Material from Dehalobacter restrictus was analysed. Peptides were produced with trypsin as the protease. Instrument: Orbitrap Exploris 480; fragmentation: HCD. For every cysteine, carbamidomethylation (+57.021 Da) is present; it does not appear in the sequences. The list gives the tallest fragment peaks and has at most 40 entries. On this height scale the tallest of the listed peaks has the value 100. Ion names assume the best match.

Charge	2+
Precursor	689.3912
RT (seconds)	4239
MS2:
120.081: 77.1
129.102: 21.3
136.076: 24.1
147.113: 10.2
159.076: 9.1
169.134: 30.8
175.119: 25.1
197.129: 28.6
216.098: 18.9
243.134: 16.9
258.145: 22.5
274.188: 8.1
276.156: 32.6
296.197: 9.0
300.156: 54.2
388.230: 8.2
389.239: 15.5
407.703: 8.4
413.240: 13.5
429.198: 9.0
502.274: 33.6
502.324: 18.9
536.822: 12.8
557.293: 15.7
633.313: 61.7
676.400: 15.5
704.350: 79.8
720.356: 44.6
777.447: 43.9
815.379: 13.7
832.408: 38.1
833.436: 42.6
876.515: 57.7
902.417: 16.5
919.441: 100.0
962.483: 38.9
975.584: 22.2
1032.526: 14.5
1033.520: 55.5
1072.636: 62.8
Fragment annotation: 175.119 (y1), 676.400 (y6), 777.447 (y7), 876.515 (y8), 975.584 (y9), 1072.636 (y10), 536.822 (y10++), 159.076 (b2), 296.197 (int(PVV)), 120.081 (imm. F)
Candidate: SAFPVVTSILSTR 0.99
Mods: none; Chemical formula: C62H104N16O19; Monoisotopic mass: 1376.7664 Da; Share of listed intensity explained: 27%; Bonds covered: 7 of 12; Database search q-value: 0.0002; Protein: UbiD family decarboxylase (GQ588_10250, A0A857DJ56); Taxon: Dehalobacter restrictus; Cleavage: one end was not made by the enzyme; Order not shown by the fragments: S1-A2, S8-T12